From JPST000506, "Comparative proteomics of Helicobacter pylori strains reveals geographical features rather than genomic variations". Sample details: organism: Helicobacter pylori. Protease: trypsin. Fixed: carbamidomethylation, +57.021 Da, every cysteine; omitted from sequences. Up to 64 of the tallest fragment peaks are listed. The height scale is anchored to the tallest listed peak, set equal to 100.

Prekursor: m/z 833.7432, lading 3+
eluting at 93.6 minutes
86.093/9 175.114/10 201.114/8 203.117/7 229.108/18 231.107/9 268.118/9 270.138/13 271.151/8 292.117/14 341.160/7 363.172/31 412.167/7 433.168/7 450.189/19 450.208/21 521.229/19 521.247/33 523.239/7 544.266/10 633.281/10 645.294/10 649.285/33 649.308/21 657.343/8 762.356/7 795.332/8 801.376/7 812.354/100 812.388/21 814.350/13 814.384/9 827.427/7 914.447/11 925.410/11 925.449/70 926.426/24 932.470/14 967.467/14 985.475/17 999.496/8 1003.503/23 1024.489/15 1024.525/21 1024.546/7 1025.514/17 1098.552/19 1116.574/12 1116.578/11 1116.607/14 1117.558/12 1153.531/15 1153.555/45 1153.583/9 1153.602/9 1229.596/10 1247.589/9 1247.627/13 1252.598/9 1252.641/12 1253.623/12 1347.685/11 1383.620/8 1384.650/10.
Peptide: VSTATSSQGLALMVEVLYQASGMR, almost certain, 99%
Chemical formula: C106H179N29O36S2; Theoretical neutral mass: 2498.2509 Da; Intensity explained: 34%; Backbone bonds with an ion: 12 of 23; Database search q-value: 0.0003; Measured neutral mass: 2498.208 Da; Order not shown by the fragments: V1-Q8, G9-L10, S21-R24
Identified fragments:
- y8, 925.45
- y10, 1153.56
- y5, 521.25
- b11, 1003.50
- y4, 450.21
- y9, 1024.53
- y7, 812.39
- y6, 649.31
- b10, 932.47
- b13, 1247.63
- y11, 1252.64
- b12, 1116.58
- b10-H2O, 914.45
- b13-H2O, 1229.60
- y7-NH3, 795.33
- b9-H2O, 801.38
- b8, 762.36